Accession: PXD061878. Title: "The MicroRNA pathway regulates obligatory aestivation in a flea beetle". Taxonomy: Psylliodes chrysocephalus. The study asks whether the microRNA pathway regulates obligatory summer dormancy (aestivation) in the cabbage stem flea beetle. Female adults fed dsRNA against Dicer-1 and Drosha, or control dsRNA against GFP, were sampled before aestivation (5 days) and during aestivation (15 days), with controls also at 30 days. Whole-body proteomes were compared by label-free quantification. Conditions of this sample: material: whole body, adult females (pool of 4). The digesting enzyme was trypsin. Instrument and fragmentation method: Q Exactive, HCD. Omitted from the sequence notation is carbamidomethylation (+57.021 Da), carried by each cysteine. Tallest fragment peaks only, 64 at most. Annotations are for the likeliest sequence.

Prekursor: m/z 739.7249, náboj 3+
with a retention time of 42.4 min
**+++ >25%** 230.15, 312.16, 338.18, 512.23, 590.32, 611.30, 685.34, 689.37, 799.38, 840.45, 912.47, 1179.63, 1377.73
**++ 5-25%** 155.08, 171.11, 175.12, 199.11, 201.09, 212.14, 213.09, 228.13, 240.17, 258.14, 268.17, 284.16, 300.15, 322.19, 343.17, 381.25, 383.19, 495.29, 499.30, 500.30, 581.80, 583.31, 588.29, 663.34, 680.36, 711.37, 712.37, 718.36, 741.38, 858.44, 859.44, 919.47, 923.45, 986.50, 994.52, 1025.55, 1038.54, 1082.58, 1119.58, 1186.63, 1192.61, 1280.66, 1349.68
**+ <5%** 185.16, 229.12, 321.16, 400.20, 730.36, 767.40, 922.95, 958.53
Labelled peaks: 175.12 y1; 322.19 y2; 588.29 y4; 685.34 y5; 343.17 y5++; 799.38 y6; 400.20 y6++; 912.47 y7; 1025.55 y8; 1082.58 y9; 1179.63 y10; 590.32 y10++; 1280.66 y11; 1377.73 y12; 689.37 y12++; 994.52 y18++; 230.15 b2; 741.38 b7; 840.45 b8; 1038.54 b10; 581.80 y10-NH3++; 680.36 y12-H2O++; 212.14 b2-H2O; 155.08 internal-PG; 171.11 internal-VA; 199.11 internal-PT; 201.09 internal-AE; 213.09 internal-PD; 228.13 internal-LN; 229.12 internal-EV; 268.17 internal-PGI; 300.15 internal-VAE; 312.16 internal-PDV; 381.25 internal-PGIL; 383.19 internal-PDVA; 495.29 internal-PGILN; 512.23 internal-PDVAE; 611.30 internal-PDVAEV
Sequences that fit:
1) TKPDVAEVPTPGILNPHEFR (prob. 0.99)
Monoisotopic mass: 2216.1590 Da
Bond coverage: 13 of 19
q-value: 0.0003
Protein: Farnesoic acid O-methyl transferase domain-containing protein (PSYICH_LOCUS7491, A0A9P0CVC4)
Taxon: Psylliodes chrysocephalus
Observed mass: 2216.153 Da
Stretches of unproven order: T1-K2, P3-E7, H17-E18